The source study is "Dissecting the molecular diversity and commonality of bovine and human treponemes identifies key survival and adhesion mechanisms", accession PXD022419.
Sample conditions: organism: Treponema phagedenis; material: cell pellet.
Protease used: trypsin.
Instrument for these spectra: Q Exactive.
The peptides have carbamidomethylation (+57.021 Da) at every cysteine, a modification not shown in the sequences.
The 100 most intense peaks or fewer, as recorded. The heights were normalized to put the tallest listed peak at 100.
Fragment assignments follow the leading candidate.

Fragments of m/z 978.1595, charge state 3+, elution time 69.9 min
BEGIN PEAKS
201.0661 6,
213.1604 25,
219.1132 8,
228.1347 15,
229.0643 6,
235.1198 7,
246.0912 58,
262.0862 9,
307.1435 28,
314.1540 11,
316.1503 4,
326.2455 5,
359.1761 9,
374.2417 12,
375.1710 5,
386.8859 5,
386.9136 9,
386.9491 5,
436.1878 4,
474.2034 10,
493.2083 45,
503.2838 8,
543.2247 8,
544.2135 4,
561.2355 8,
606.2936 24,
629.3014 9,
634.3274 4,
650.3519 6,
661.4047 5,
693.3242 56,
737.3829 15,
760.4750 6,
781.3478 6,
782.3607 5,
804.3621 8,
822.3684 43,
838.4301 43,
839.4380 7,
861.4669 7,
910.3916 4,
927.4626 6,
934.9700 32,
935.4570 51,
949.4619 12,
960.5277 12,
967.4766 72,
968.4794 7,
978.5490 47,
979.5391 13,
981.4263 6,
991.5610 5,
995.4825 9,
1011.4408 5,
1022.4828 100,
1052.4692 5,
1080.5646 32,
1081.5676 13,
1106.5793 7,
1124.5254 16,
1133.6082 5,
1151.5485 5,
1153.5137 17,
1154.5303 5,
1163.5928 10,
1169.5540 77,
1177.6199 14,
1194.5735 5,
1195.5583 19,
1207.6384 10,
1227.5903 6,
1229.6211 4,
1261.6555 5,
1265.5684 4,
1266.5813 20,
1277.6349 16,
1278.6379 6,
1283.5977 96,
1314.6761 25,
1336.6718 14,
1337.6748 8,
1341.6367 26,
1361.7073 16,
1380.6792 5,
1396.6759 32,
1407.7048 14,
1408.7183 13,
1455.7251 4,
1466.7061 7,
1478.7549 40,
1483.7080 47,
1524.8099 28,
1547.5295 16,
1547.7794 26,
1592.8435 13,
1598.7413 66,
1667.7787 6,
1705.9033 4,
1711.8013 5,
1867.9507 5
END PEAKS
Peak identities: 374.2417 y3+ | 503.2838 y4+ | 650.3519 y5+ | 737.3829 y6+ | 838.4301 y7+ | 967.4766 y8+ | 1080.5646 y9+ | 1227.5903 y10+ | 1341.6367 y11+ | 213.1604 b2+ | 326.2455 b3+ | 661.4047 b6+ | 760.4750 b7+ | 991.5610 b10+ | 1207.6384 b12+ | 1336.6718 b13+ | 1407.7048 b14+ | 1478.7549 b15+ | 1705.9033 b17+ | 949.4619 y8-H2O+ | 1163.5928 y10-CH4SO+ | 1277.6349 y11-CH4SO+ | 375.1710 int. LNM(+15.99) | 839.4380 y7+ M+1 | 968.4794 y8+ M+1 | 1081.5676 y9+ M+1 | 1278.6379 y11-CH4SO+ M+1 | 1337.6748 b13+ M+1 | 1408.7183 b14+ M+1
First choice: VIITPHVGSSTDEAALNM(+15.99)IETSFENLK
Conf.: 0.99
Mass error: +1.1 ppm; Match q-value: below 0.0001; Order not fixed by the main ion series: V1-I2, T4-H6, G8-S10, T11-D12, N25-K27
Looks chimeric with: MNIDSLNFSIESLGECK, 2+, precursor 978.96. Ions: 246.0912 b2+ | 307.1435 y2+ | 359.1761 b3+ | 436.1878 y3+ | 474.2034 b4+ | 493.2083 y4+ | 561.2355 b5+ | 606.2936 y5+ | 693.3242 y6+ | 822.3684 y7+ | 935.4570 y8+ | 1022.4828 y9+ | 1169.5540 y10+ | 1283.5977 y11+ | 1396.6759 y12+ | 1483.7080 y13+ | 1598.7413 y14+